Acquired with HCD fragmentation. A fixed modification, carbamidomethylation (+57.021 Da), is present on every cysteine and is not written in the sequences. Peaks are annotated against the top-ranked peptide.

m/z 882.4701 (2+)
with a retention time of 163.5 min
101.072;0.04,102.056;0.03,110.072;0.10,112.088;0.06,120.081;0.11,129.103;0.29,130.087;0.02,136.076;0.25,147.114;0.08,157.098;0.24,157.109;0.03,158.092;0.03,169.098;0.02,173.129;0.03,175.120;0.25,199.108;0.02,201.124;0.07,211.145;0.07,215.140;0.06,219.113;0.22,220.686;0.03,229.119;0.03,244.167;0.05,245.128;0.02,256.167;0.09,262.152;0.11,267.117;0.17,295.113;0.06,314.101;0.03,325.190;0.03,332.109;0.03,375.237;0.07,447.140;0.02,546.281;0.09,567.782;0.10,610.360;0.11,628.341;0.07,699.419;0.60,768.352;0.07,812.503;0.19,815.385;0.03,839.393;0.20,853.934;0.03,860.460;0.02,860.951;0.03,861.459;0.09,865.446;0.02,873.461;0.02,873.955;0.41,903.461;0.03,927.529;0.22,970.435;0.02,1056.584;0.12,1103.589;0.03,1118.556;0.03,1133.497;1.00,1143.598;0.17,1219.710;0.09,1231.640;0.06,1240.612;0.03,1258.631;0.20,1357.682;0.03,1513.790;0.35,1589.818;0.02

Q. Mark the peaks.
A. 175.120 y1, 262.152 y2, 375.237 y3, 699.419 y6, 812.503 y7, 927.529 y8, 1143.598 y10, 1258.631 y11, 1513.790 y14, 1589.818 b15, 157.109 y1-H2O, 158.092 y1-NH3, 245.128 y2-NH3, 1240.612 y11-H2O, 873.461 precursor-H2O(2+), 873.955 precursor-NH3(2+), 129.103 int(GV-CO), 157.098 int(GV), 173.129 int(IS-CO), 201.124 int(IS), 211.145 int(LP), 229.119 int(DL), 256.167 int(GVV), 314.101 int(DSE-H2O), 325.190 int(PLN), 332.109 int(DSE), 447.140 int(DSED), 102.056 Imm-E, 110.072 Imm-H, 112.088 Imm-R-NH3

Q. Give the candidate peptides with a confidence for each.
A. IHGVVDSEDLPLNISR (99%)

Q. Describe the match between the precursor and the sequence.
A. The expected m/z is 882.4680, making the error +2.4 ppm.

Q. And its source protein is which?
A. Putative heat shock protein HSP 90-beta-3 (HSP90AB3P, Q58FF7), residues 319 to 334.

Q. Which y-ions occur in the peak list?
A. y1, y2, y3, y6, y7, y8, y10, y11 and y14.